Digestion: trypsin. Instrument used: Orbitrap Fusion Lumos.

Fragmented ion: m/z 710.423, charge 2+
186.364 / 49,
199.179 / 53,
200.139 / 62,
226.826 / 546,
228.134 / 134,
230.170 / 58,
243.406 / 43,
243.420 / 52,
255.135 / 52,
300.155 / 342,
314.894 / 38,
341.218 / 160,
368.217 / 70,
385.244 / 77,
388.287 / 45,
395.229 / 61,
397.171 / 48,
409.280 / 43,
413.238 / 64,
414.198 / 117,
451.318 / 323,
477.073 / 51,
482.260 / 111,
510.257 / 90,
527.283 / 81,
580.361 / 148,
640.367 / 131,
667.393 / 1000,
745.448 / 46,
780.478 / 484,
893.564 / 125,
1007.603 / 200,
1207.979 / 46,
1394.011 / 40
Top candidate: ADLINLISEK[TMTpro] [0.99]
Modifications: a TMTpro tag on K10
Elemental formula: C57[13C]7H111N13[15N]2O20
Explained intensity: 70%
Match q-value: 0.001
Source protein: DNA-binding protein HU (Bd0711, Q6MPX7)
Location: 4-13
Fragment ions: {"451.32": "y1", "580.36": "y2", "667.39": "y3", "780.48": "y4", "893.56": "y5", "1007.60": "y6", "300.16": "b3", "413.24": "b4", "527.28": "b5", "640.37": "b6", "395.23": "b4-H2O", "510.26": "b5-NH3", "385.24": "a4", "200.14": "internal IN-CO", "228.13": "internal IN", "341.22": "internal LIN"}